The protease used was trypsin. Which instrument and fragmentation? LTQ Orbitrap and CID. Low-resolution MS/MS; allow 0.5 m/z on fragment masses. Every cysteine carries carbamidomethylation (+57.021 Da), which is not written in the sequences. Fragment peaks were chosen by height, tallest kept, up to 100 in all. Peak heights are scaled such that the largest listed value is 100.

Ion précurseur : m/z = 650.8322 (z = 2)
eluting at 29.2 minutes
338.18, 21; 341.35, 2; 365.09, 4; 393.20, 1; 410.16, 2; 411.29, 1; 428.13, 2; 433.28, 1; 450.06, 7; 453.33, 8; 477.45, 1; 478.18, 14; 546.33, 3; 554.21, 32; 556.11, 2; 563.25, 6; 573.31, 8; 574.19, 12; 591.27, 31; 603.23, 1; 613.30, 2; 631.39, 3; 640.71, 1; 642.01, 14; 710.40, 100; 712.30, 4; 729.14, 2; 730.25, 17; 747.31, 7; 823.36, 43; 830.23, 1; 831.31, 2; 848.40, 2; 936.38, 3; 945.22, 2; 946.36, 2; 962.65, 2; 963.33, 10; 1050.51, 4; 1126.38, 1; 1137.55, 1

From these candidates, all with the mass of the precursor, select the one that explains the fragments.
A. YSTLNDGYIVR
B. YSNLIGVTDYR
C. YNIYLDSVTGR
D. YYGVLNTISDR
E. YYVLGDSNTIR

B = YSNLIGVTDYR. Number of matched b and y ions: 3 for A, 15 for B, 4 for C, 5 for D and 2 for E.

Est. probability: 99%
What each peak is:
338.18 → y2
453.33 → y3
554.21 → y4
710.40 → y6
823.36 → y7
936.38 → y8
1050.51 → y9
365.09 → b3
478.18 → b4
591.27 → b5
747.31 → b7
848.40 → b8
963.33 → b9
573.31 → b5-H2O
574.19 → b5-NH3
631.39 → b6-NH3
730.25 → b7-NH3
450.06 → a4
563.25 → a5
642.01 → p-H2O(2+)